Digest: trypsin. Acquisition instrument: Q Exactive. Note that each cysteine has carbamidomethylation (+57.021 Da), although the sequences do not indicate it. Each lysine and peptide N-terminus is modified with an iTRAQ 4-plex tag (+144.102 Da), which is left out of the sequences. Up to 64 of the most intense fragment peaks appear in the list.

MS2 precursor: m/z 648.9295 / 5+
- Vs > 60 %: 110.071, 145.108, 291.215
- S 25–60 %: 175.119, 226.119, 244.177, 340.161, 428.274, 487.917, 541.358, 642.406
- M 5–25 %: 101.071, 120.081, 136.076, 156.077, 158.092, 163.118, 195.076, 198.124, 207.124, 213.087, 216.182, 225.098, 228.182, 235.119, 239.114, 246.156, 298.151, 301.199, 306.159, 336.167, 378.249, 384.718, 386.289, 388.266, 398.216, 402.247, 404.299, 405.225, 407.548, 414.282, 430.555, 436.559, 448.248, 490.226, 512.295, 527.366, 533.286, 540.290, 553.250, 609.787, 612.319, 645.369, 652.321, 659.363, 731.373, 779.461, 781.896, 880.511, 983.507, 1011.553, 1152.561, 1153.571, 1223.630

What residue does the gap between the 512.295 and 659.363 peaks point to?
The interval measures 147.068 and matches phenylalanine (F), residue mass 147.068.

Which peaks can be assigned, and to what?
y1 = 291.22; y2 = 428.27; y3 = 541.36; y4 = 642.41; y5 = 779.46; y6 = 880.51; y7 = 1011.55; y9 = 1223.63; y9^2 = 612.32; y12^2 = 781.90; b1 = 244.18; b4 = 512.30; b5 = 659.36; b7^2 = 448.25; b10^3 = 407.55; b11^3 = 436.56; b9-18^2 = 533.29; b13-18^2 = 731.37; a1 = 216.18; internal QP-28 = 198.12; internal PD = 213.09; internal HS = 225.10; internal QP = 226.12; internal TH = 239.11; internal PQN = 340.16; internal PGNFH = 553.25; internal PGNFHV = 652.32; imm. Q = 101.07; imm. H = 110.07; imm. F = 120.08; tag ion = 145.11

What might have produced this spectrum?
VPGNFHVSTHSATAQPQNPDMTHTIHK, almost certain, 99%

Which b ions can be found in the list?
b1, b4, b5, b7, b10 and b11.

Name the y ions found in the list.
y1, y2, y3, y4, y5, y6, y7, y9 and y12.

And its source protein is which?
Endoplasmic reticulum-Golgi intermediate compartment protein 1 (Ergic1, Q9DC16), residues 126 to 152.

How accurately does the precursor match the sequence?
With a calculated m/z of 648.9300, the error comes to -0.8 ppm.